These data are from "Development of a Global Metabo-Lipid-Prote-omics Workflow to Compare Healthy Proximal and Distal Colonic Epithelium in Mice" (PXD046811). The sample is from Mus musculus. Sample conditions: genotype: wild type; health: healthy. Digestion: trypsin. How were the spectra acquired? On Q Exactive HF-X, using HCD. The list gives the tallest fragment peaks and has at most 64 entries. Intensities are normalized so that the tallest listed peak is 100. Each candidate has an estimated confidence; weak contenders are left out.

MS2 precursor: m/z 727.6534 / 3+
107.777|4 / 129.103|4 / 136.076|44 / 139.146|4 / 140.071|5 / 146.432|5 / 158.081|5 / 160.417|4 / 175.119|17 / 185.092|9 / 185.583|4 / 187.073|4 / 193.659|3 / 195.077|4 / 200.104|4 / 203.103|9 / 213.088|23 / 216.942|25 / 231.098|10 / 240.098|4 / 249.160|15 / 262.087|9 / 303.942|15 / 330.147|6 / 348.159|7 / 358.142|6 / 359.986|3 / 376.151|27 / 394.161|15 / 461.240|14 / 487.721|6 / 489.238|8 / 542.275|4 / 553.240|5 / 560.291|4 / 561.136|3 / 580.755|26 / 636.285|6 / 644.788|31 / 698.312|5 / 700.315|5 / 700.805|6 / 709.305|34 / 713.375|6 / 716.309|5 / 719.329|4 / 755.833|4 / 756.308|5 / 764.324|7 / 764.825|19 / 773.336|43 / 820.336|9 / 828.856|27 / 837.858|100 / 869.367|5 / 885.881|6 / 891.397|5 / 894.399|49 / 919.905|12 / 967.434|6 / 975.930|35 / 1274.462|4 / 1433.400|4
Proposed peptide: ETYIEQEQGENANDRNDR
P(correct): 99%
Modifications: none
Elemental formula: C86H133N29O38
Monoisotopic mass: 2179.9366 Da
Mass error: +0.8 ppm
Share of listed intensity explained: 69%
Organism: Mus musculus
Residues whose order the peaks leave open: E1-T2, G9-E10, N11-D14, R15-D17
Ion assignments: 175.119: y1 | 560.291: y4 | 487.721: y8++ | 580.755: y10++ | 644.788: y11++ | 709.305: y12++ | 773.336: y13++ | 837.858: y14++ | 894.399: y15++ | 975.930: y16++ | 231.098: b2 | 394.161: b3 | 636.285: b5 | 542.275: y4-H2O | 764.324: y13-H2O++ | 764.825: y13-NH3++ | 828.856: y14-H2O++ | 885.881: y15-NH3++ | 213.088: b2-H2O | 376.151: b3-H2O | 489.238: b4-H2O | 203.103: a2 | 187.073: int GE | 136.076: immonium Y